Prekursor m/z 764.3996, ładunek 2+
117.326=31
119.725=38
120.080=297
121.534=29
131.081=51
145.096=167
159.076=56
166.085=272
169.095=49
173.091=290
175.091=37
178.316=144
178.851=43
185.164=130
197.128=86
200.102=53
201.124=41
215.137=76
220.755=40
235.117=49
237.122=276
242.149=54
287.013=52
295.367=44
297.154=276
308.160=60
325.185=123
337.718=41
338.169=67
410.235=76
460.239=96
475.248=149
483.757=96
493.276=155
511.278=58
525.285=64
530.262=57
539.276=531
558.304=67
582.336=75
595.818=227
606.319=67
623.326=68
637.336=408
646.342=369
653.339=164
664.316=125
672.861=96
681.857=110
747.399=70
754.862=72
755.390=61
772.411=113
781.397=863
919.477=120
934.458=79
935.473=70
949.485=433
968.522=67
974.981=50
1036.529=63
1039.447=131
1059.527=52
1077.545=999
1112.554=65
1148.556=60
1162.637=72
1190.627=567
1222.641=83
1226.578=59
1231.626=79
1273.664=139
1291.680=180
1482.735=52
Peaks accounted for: y1 +F (166.09); y2 +A (237.12); y3 +T (338.17); y7 (747.40); y11 (1222.64); b2 +SA (159.08); b6 (653.34); b7 +Q (781.40); b9 +PA (949.49); b9 2+ (475.25); b10 +Q (1077.55); b10 2+ (539.28); b11 +I (1190.63); b11 2+ (595.82); b12 +T (1291.68); b12 2+ (646.34); b13 2+ +A (681.86); b10-H2O (1059.53); b12-H2O (1273.66); b12-H2O 2+ (637.34); b13-H2O 2+ (672.86); a2 (131.08); a11 (1162.64); prec-H2O 2+ (755.39); int TA-CO (145.10); int PA (169.10); int TA (173.09); int IT-H2O (197.13); int AQ (200.10); int IT (215.14); int PH (235.12); int LQ (242.15); int QPA (297.15); int LQPA (410.24); F immonium (120.08)
Peptide candidates:
- SAFPHLQPAQITAF (confidence 99%)
Modifications: none
Elemental formula: C72H106N18O19
Theoretical neutral mass: 1526.7882 Da
Bonds covered: 9 of 13
Residues the ladder does not order: S1-A2, P4-L6, P8-A9

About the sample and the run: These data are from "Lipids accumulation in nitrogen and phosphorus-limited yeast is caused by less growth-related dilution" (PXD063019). The study covers Yarrowia lipolytica and Rhodotorula toruloides. The digesting enzyme was trypsin. Method used for fragmentation: HCD.